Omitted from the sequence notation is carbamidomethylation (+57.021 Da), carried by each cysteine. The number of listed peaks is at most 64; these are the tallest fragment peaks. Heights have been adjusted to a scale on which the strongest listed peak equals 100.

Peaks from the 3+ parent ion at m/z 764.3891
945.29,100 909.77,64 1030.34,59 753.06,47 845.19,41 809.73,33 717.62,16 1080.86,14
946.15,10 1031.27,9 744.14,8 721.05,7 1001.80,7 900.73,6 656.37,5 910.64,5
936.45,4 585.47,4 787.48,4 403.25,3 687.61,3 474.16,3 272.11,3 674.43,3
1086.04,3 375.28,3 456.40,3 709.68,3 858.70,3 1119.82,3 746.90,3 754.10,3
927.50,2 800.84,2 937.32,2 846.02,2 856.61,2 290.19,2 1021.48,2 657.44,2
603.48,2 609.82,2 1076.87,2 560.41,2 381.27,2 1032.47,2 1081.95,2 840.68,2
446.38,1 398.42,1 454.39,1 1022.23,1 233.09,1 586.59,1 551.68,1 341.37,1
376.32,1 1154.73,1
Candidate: MTGLAEAIANTVQAAQQHDSVK[+8.0142] (99%)
Mods: a heavy SILAC label on K22
Precursor mass error: -0.5 ppm
Matched intensity: 80%
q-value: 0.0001
Protein: Phenol-soluble modulin beta 2 (NWMN_2620, A0A0H3KSC6)
Protein's organism: Staphylococcus aureus
Measured neutral mass: 2290.145 Da
Order not shown by the fragments: N10-K22
Annotation: 717.62 [y_13²⁺], 753.06 [y_14²⁺], 809.73 [y_15²⁺], 845.19 [y_16²⁺], 909.77 [y_17²⁺], 945.29 [y_18²⁺], 1001.80 [y_19²⁺], 1030.34 [y_20²⁺], 1080.86 [y_21²⁺], 290.19 [b_3], 403.25 [b_4], 474.16 [b_5], 674.43 [b_7], 787.48 [b_8], 744.14 [y_14-H2O²⁺], 272.11 [b_3-H2O], 656.37 [b_7-H2O], 375.28 [a_4], 657.44 [b_7-H2O isotope]

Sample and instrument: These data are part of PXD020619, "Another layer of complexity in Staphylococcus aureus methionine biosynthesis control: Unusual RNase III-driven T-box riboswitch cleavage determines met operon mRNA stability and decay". The sample was obtained from Staphylococcus aureus subsp. aureus str. Newman. Sample conditions: strain: Newman; material: cells; medium: chemically defined medium without methionine; treatment: methionine addition after methionine deprivation; dose: 10 mM methionine. Proteins were cut into peptides with trypsin. Fragment m/z values are accurate only to about 0.5.